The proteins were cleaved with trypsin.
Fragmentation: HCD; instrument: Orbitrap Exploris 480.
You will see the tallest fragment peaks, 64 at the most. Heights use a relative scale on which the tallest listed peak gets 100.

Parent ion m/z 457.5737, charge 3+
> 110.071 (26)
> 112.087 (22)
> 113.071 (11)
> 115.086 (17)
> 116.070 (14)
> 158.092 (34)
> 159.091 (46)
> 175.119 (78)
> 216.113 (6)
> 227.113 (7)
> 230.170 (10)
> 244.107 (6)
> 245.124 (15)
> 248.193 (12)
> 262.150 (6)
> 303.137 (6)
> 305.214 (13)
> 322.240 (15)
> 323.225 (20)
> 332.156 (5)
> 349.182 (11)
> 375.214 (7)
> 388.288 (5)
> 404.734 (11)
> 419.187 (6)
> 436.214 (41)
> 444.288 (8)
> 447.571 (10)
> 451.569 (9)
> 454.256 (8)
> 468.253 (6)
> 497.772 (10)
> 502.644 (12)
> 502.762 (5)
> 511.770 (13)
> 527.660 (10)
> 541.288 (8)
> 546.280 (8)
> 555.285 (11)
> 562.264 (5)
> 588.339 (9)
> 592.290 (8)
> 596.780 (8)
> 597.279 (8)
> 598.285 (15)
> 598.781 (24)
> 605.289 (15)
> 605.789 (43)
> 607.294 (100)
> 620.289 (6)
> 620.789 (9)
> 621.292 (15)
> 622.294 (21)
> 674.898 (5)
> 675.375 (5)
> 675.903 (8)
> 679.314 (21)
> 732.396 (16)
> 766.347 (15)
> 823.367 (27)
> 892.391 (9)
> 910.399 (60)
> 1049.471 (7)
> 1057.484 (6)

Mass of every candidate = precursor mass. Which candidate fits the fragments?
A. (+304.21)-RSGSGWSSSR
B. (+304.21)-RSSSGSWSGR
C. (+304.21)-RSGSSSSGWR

Select A ((+304.21)-RSGSGWSSSR). For the b and y ions, the match counts are 13 for A, 4 for B and 6 for C.

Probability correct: 0.99
Peak annotations:
  112.087 Imm-R-17
  158.092 y1-17
  159.091 Imm-W
  175.119 y1
  216.113 int(GW-28)
  244.107 int(GW)
  245.124 y2-17
  262.150 y2
  303.137 y5-17^2
  305.214 cleaved tag
  332.156 y3-17
  349.182 y3
  375.214 b5^2
  419.187 y4-17
  436.214 y4
  451.569 prec-18^3
  468.253 b6^2
  502.762 b7-18^2
  511.770 b7^2
  546.280 b8-18^2
  555.285 b8^2
  588.339 b3-17
  622.294 y5
  675.375 b4-17
  679.314 y6
  732.396 b5-17
  766.347 y7
  823.367 y8
  892.391 y9-18
  910.399 y9